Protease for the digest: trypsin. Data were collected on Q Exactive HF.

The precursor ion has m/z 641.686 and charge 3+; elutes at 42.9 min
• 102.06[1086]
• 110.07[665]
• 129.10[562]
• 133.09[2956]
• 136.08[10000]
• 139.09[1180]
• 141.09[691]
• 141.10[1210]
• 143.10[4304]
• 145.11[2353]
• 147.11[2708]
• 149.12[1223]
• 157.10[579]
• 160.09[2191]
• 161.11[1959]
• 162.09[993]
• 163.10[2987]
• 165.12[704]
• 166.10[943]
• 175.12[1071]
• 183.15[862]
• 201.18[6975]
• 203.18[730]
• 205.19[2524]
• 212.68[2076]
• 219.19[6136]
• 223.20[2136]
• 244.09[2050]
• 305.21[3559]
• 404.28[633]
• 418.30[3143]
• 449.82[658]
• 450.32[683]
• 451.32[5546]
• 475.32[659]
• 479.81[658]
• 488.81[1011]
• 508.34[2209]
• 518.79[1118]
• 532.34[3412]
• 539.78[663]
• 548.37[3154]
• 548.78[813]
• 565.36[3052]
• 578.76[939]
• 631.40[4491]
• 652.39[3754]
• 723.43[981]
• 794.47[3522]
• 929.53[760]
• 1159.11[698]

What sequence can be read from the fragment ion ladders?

The neutral mass is 1922.036 Da for the 3+ precursor at m/z 641.686.

Reading from the C-terminal end, the y series starts at water plus a proton (19.018):
y1 451.32: +432.30 = K(+304.21)
y2 508.34: +57.02 = G
y3 565.36: +57.02 = G
y4 652.39: +87.03 = S
y5 723.43: +71.04 = A
Subtract the last y ion from the whole peptide (MH+): 1199.61 = an unassigned stretch

For the b series, read from the N-terminus and start from a proton (1.007):
b1 418.30: +417.29 = L/I with the terminal +304.21
b2 532.34: +114.04 = N
b3 631.40: +99.06 = V
b4 794.47: +163.07 = Y

From b 794.47, y 723.43 and the neutral mass: 406.15 = an unassigned stretch

Together the steps give (itraq8)-LNVY<gap 406.15>ASGGK(itraq8), with each open stretch written as its mass. Mass does not tell L from I, so L stands for either.

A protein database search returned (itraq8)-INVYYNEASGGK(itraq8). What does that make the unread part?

YNE weighs 406.149, for the gap of 406.15.
Calculated mass 1922.036 Da; observed 1922.036 Da.

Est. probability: 99%
Fragment assignments: 102.06 (immonium E) | 136.08 (immonium Y) | 305.21 (intact tag) | 418.30 (b1) | 451.32 (y1) | 508.34 (y2) | 532.34 (b2) | 565.36 (y3) | 631.40 (b3) | 652.39 (y4) | 723.43 (y5) | 794.47 (b4)